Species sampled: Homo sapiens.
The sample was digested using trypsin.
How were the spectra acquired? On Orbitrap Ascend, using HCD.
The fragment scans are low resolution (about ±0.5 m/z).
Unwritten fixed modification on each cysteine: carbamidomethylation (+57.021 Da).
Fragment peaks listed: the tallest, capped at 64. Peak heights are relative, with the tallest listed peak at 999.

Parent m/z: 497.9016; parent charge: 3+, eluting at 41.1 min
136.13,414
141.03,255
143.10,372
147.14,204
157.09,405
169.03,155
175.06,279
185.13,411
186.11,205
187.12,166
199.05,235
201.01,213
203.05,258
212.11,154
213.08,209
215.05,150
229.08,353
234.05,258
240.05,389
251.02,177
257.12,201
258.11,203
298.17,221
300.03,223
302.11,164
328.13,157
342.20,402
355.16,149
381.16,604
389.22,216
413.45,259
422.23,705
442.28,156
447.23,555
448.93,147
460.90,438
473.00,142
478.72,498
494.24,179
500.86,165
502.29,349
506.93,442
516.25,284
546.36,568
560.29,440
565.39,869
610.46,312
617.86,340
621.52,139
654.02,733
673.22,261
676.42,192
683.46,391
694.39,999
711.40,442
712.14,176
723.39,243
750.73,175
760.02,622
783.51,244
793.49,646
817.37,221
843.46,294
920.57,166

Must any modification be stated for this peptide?
Yes. Reportable: a heavy SILAC label on R11.

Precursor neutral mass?
It is 1490.683 Da, since (m/z − 1.00728) × 3 gives that value.

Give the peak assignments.
136.13 → imm(Y)
185.13 → y1
258.11 → b2
342.20 → y5++
355.16 → b3-H2O
422.23 → y6++
447.23 → y3
478.72 → y7++
546.36 → y4
560.29 → y8++
617.86 → y9++
683.46 → y5
843.46 → y6

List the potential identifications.
* EQDYLCHVYVR[+10.0083], probability 99%

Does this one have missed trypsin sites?
Missed cleavages: none.

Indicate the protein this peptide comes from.
Synaptobrevin homolog YKT6 (YKT6, O15498), residues 61 to 71.

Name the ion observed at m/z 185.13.
You are looking at y1 at m/z 185.13, which corresponds to the last residue (R), charge 1+.